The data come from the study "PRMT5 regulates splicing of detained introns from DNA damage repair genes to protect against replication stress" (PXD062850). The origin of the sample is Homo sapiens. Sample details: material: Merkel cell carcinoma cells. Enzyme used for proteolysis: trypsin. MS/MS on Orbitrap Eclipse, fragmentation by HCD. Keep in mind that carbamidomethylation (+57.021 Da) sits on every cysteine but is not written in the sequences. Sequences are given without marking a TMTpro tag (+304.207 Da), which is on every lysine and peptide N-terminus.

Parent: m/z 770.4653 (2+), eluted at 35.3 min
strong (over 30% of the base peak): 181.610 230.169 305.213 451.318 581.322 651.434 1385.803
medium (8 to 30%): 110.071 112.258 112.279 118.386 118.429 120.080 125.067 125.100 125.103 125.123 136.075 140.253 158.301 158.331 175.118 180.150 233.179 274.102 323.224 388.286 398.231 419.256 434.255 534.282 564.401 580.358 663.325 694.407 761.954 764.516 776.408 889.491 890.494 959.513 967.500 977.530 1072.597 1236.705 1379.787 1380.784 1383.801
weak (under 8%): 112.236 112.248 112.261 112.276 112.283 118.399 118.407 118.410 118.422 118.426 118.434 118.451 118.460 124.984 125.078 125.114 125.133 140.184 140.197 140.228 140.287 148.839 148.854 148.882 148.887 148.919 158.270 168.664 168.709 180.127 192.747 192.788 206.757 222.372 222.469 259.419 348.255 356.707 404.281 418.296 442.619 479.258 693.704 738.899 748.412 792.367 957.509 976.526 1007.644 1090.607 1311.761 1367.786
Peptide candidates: {"NDEILSLK": "very strong"}
Modifications: only the fixed ones
Chemical formula: C56[13C]14H120N12[15N]4O21
Error: -0.3 ppm
Share of listed intensity explained: 23%
Backbone bonds with an ion: 7 of 7
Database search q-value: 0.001
Species: Homo sapiens
Order not fixed by the main ion series: none
Marked peaks:
- 305.213: intact tag
- 419.256: b1
- 451.318: y1
- 534.282: b2
- 564.401: y2
- 651.434: y3
- 663.325: b3
- 748.412: a4
- 761.954: precursor-NH3²⁺
- 764.516: y4
- 776.408: b4
- 889.491: b5
- 890.494: b5 iso1
- 976.526: b6